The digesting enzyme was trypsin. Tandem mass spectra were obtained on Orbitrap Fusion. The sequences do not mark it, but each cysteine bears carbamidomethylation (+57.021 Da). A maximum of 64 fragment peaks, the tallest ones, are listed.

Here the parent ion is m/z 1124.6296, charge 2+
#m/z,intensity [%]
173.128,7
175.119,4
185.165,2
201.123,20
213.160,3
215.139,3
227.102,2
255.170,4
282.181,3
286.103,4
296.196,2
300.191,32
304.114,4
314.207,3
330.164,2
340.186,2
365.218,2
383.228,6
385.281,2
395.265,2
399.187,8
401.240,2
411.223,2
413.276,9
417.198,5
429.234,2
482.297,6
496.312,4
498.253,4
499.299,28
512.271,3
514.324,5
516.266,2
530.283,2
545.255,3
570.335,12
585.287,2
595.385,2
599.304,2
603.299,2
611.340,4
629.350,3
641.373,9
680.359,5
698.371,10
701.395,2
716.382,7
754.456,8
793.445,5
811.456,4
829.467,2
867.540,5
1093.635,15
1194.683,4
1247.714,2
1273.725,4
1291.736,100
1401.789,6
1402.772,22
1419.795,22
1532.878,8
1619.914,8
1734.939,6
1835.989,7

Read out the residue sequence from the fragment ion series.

The neutral mass calculated from the precursor m/z 1124.6296 and charge 2+ is 2247.245 Da.

y ladder, read from the C-terminal end, beginning with water plus a proton (19.018):
y1 175.119: +156.101 = R
y? 499.299: +324.180 = an unread stretch
y? 570.335: +71.036 = A
y? 641.373: +71.038 = A
y? 754.456: +113.083 = L/I
y? 867.540: +113.084 = L/I
y? 1093.635: +226.095 = tentatively E + P, order unknown
y? 1194.683: +101.048 = T
y? 1291.736: +97.053 = P
y? 1419.795: +128.059 = Q
y? 1532.878: +113.083 = L/I
y? 1619.914: +87.036 = S
y? 1734.939: +115.025 = D
y? 1835.989: +101.050 = T
Spacing between the final y ion and MH+: 412.26 = an unread stretch

b ladder, starting at 1.007 for a proton, read from the N-terminus:
b2 201.123: +200.116 = tentatively L/I + S, or T + V, order unknown
b3 300.191: +99.068 = V
b4 413.276: +113.085 = L/I
b5 514.324: +101.048 = T
b6 629.350: +115.026 = D
b7 716.382: +87.032 = S
b8 829.467: +113.085 = L/I

These steps get as far as (200.116 Da)VLTDSLQPT(226.095 Da)LLAA(324.180 Da)R, leaving the gaps open. I and L are not distinguished.

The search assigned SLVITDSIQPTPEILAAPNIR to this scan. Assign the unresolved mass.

- SL: calculated 200.116, observed 200.116
- PE: calculated 226.095, observed 226.095
- PNI: calculated 324.180, observed 324.180
Peptide mass: 2247.247 Da (calculated).

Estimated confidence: 0.99
Assigned peaks:
| m/z | ion |
|---|---|
| 173.128 | a2+ |
| 175.119 | y1+ |
| 185.165 | int LV-CO |
| 201.123 | b2+ |
| 213.160 | int LV |
| 215.139 | int IT |
| 227.102 | int PE |
| 282.181 | b3-H2O+ |
| 286.103 | int TDS-H2O |
| 296.196 | int VIT-H2O |
| 300.191 | b3+ |
| 304.114 | int TDS |
| 314.207 | int VIT |
| 330.164 | int ITD |
| 340.186 | int PEI |
| 385.281 | a4+ |
| 395.265 | b4-H2O+ |
| 413.276 | b4+ |
| 417.198 | int ITDS |
| 429.234 | int VITD |
| 496.312 | b5-H2O+ |
| 499.299 | y4+ |
| 514.324 | b5+ |
| 570.335 | y5+ |
| 611.340 | b6-H2O+ |
| 629.350 | b6+ |
| 641.373 | y6+ |
| 698.371 | b7-H2O+ |
| 701.395 | y13-H2O++ |
| 716.382 | b7+ |
| 754.456 | y7+ |
| 811.456 | b8-H2O+ |
| 829.467 | b8+ |
| 867.540 | y8+ |
| 1093.635 | y10+ |
| 1194.683 | y11+ |
| 1273.725 | y12-H2O+ |
| 1291.736 | y12+ |
| 1401.789 | y13-H2O+ |
| 1402.772 | y13-NH3+ |
| 1419.795 | y13+ |
| 1532.878 | y14+ |
| 1619.914 | y15+ |
| 1734.939 | y16+ |
| 1835.989 | y17+ |